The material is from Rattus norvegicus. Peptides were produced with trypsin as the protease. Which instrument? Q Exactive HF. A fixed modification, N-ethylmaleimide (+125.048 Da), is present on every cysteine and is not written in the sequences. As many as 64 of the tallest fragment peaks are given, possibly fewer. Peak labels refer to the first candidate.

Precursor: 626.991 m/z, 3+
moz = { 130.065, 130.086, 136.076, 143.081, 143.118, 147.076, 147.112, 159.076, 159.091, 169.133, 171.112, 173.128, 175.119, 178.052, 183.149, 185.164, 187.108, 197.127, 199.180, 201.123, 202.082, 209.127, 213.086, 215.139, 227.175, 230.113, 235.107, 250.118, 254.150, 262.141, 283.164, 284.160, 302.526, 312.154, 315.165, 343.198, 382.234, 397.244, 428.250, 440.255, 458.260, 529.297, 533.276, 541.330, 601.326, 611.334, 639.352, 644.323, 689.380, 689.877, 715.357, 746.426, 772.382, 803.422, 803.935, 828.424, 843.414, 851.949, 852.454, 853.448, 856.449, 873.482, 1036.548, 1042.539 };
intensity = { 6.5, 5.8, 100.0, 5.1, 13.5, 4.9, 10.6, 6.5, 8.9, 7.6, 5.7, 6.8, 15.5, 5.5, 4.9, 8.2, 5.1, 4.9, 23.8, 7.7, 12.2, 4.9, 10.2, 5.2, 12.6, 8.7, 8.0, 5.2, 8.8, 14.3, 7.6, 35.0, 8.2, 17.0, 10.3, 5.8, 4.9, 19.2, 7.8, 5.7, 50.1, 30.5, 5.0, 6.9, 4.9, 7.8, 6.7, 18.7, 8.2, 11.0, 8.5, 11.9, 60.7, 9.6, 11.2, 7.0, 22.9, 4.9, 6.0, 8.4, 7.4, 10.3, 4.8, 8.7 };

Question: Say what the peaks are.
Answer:
- y1 +K, 147.112
- y2 +D, 262.141
- y4 +PV, 458.260
- y5 +A, 529.297
- y6 +D, 644.323
- y7 +A, 715.357
- y8 +G, 772.382
- y9 +A, 843.414
- b2 +LL, 227.175
- b4 +SN, 428.250
- b5 +L, 541.330
- b8 +FAN, 873.482
- b9 +Y, 1036.548
- y1-NH3, 130.086
- y3-H2O, 343.198
- b8-NH3, 856.449
- a2, 199.180
- int. PV-CO, 169.133
- int. LS-CO, 173.128
- int. PV, 197.127
- int. LS, 201.123
- int. SN, 202.082
- int. YA, 235.107
- int. PVD, 312.154
- int. LSN, 315.165
- imm. Y, 136.076

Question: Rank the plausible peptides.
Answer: LLSNLFANYAGADAPVDK (high, 99%)

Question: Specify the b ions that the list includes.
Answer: b2, b4, b5, b8 and b9.

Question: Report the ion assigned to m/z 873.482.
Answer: The peak at m/z 873.482 is b8: the first 8 residues (LLSNLFAN), charge 1+.

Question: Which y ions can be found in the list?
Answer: y1, y2, y4, y5, y6, y7, y8 and y9.